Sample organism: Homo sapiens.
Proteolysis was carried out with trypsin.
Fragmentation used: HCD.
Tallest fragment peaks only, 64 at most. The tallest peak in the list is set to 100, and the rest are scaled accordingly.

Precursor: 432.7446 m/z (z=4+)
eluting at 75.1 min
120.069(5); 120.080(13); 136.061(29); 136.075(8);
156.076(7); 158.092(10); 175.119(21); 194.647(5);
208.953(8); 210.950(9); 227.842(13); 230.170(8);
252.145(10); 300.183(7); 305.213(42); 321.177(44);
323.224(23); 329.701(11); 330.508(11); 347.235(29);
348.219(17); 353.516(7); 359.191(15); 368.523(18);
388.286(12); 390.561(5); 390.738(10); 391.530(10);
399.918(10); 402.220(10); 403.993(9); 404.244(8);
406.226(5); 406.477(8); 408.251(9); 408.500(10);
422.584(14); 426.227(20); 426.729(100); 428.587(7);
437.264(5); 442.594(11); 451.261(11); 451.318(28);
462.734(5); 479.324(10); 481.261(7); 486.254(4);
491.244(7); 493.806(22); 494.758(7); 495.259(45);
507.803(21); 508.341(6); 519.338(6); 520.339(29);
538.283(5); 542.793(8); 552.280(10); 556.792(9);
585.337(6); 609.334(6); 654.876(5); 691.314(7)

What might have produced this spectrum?
[+304.2071]-FREDEQAPK[+304.2071] - 90%

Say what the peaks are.
451.32 y1, 426.23 y8+++, 426.73 b4++, 491.24 b5++, 552.28 y7-NH3++, 120.08 immonium F, 305.21 intact tag

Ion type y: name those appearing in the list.
y1 and y8.

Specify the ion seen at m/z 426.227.
The annotation at m/z 426.227 is y8+++, which stands for the last 8 residues (REDEQAPK), charge 3+.

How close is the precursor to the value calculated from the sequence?
Taking 432.7448 as the calculated m/z, the error equals -0.4 ppm.

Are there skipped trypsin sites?
Yes: after R2 (1 in all).